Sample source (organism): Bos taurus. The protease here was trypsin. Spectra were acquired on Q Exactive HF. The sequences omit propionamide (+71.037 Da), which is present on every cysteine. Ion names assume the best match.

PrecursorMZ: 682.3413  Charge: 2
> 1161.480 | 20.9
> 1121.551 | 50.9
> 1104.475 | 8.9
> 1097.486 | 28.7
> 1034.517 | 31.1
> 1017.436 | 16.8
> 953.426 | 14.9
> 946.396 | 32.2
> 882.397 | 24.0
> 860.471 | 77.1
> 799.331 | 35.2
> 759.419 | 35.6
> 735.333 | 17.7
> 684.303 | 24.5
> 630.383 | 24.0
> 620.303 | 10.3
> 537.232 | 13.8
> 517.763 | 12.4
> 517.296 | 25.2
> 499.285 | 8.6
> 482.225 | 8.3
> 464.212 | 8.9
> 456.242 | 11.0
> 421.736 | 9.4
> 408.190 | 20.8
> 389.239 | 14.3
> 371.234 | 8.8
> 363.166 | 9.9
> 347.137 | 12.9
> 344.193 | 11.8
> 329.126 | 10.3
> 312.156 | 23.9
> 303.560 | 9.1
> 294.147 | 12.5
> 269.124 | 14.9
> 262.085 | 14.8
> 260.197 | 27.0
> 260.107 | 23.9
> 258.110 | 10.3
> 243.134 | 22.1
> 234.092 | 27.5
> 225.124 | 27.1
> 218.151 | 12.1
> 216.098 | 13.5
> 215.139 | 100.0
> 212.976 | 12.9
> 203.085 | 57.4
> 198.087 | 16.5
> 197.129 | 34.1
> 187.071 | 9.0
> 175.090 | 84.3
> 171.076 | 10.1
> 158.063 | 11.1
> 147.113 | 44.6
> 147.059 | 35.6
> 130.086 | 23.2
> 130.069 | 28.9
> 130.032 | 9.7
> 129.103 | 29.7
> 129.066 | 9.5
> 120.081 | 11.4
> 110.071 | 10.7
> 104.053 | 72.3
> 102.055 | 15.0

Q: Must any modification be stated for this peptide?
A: No, none to report.

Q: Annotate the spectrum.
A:
| m/z | ion |
|---|---|
| 102.055 | a1 |
| 129.103 | y1-H2O |
| 130.086 | y1-NH3 |
| 147.113 | y1 |
| 215.139 | a2 |
| 225.124 | b2-H2O |
| 243.134 | b2 |
| 260.197 | y2 |
| 312.156 | b3-H2O |
| 389.239 | y3 |
| 421.736 | y7-H2O++ |
| 499.285 | y4-H2O |
| 517.296 | y4 |
| 517.763 | y8++ |
| 630.383 | y5 |
| 759.419 | y6 |
| 860.471 | y7 |
| 1034.517 | y8 |
| 1104.475 | b9 |
| 1121.551 | y9 |

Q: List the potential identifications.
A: ELSCTELQELK - 99%
Apparently also in the isolation window: MAGSAFDFENM(ox)K [z=2] - b2 203.085, b3 260.107, y2 294.147, b4 347.137, y3 408.190, y4 537.232, y5 684.303, y6 799.331, y7 946.396, y8 1017.436, y10 1161.480